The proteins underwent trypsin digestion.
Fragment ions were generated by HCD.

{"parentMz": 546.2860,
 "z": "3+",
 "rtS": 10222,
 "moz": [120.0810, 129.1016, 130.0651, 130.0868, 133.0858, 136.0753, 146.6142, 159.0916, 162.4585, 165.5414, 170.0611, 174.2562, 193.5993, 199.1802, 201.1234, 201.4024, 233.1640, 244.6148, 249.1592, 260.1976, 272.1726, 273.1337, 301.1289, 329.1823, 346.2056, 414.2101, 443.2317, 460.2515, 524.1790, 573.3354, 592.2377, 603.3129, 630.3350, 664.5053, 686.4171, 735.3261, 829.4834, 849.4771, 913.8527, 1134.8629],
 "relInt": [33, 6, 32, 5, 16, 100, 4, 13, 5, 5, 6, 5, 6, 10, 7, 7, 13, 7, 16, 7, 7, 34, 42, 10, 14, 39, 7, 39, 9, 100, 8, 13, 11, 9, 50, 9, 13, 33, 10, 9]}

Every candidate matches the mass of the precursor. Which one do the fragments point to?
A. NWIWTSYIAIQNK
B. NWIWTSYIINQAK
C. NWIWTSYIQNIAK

B. Matched b and y ions: 5 for A, 7 for B and 5 for C.

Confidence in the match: secure
What each peak is:
346.2056 → y3
460.2515 → y4
573.3354 → y5
686.4171 → y6
849.4771 → y7
301.1289 → b2
414.2101 → b3
129.1016 → y1-H2O
130.0868 → y1-NH3
201.1234 → y2-NH3
329.1823 → y3-NH3
443.2317 → y4-NH3
603.3129 → y10-H2O²⁺
273.1337 → a2
136.0753 → imm(Y)
159.0916 → imm(W)